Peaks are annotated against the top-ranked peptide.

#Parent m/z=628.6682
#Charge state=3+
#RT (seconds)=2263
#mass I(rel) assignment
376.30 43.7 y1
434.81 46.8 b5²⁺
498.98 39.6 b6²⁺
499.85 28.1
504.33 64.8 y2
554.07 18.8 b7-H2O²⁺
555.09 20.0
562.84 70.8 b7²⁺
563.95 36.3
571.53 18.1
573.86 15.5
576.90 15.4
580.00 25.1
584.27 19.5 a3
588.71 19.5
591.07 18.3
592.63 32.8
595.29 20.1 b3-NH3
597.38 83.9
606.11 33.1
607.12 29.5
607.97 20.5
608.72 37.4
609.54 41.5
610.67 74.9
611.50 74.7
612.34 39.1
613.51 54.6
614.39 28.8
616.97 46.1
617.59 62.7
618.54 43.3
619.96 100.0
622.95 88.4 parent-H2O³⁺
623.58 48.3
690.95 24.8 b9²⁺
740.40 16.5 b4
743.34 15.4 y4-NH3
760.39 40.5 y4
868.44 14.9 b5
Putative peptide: (tmt)-MNHQQQQQQQK(tmt)
Confidence: 99%
Formula: C72[13C]8H132N24[15N]2O24S; Calculated mass: 1882.9838 Da; Mass error: -0.5 ppm; Backbone bonds with an ion: 6 of 10; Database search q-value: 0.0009; From protein: Ubiquitin carboxyl-terminal hydrolase 7 (USP7, Q93009); Position in protein: 1-11; Protein's organism: Homo sapiens; Measured neutral mass: 1882.983 Da; Residues the ladder does not order: M1-Q4

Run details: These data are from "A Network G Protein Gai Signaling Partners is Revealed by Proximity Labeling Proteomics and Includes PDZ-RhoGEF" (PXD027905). The specimen is from Homo sapiens. Proteins were digested with trypsin. Peptides were fragmented with CID and the spectra were recorded on Orbitrap Fusion. Fragment tolerance: 0.5 m/z.